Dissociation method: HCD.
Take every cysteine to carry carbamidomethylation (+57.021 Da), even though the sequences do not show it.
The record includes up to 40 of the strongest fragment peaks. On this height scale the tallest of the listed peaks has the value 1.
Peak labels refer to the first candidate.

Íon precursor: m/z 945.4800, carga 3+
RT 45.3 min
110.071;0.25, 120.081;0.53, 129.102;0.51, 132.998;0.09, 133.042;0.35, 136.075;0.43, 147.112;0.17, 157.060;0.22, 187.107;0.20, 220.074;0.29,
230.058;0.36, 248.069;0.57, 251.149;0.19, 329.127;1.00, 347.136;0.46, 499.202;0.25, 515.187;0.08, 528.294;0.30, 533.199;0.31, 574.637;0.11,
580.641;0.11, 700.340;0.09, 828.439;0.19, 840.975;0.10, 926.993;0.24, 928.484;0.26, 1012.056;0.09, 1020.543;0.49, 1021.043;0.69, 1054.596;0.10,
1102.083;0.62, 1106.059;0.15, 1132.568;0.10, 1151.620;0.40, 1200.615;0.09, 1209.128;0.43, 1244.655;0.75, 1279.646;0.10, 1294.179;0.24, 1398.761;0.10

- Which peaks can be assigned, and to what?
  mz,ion
329.127,b3-H2O
1244.655,y21++
1021.043,y17++ iso1
1102.083,y18++
248.069,b2
120.081,imm. F
129.102,y1-H2O
1020.543,y17++
347.136,b3
136.075,imm. Y
1209.128,y20++
1151.620,y19++
230.058,b2-H2O
133.042,a1
533.199,b5
528.294,y4
220.074,a2
110.071,imm. H
1294.179,y22++
187.107,int SV
251.149,int HL
828.439,y7
147.112,y1
1054.596,y9
840.975,y14++
700.340,y6
1200.615,y20-NH3++
515.187,b5-H2O

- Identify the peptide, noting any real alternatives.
  CSVADVYPFDRLEIDLLKGDHLMK
Reliability: 0.99

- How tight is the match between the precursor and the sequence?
  m/z (calc) = 945.4787; error = +1.4 ppm.

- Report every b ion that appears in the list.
  b2, b3 and b5.

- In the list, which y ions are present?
  y1, y4, y6, y7, y9, y14, y17, y18, y19, y20, y21 and y22.